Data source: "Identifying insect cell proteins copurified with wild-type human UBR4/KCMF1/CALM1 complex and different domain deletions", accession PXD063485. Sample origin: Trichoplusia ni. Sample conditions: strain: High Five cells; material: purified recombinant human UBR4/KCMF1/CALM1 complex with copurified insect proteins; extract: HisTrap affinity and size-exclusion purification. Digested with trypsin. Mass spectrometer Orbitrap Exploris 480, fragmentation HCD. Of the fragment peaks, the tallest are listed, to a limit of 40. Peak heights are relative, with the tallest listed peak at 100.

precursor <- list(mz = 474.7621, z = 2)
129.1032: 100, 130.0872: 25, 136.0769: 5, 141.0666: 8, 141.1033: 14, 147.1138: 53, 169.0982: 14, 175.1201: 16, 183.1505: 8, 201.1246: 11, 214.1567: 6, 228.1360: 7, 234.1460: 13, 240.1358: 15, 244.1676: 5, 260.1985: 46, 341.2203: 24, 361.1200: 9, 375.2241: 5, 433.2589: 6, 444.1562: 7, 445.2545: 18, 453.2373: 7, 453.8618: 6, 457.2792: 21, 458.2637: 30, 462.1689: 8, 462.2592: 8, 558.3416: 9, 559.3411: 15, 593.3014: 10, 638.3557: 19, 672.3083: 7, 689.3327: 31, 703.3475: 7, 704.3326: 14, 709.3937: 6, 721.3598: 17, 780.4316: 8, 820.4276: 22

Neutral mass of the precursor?
A neutral mass of 947.510 Da follows from (m/z − 1.00728) × 2.

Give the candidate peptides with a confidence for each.
KVQMSDIK
Chance of being right: 99%
Runners-up: none found

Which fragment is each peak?
129.10 [y_1-H2O] | 130.09 [y_1-NH3] | 147.11 [y_1] | 260.20 [y_2] | 375.22 [y_3] | 462.17 [int. QMSD] | 462.26 [y_4] | 593.30 [y_5] | 672.31 [b_6-NH3] | 689.33 [b_6] | 703.35 [y_6-H2O] | 704.33 [y_6-NH3] | 721.36 [y_6] | 820.43 [y_7]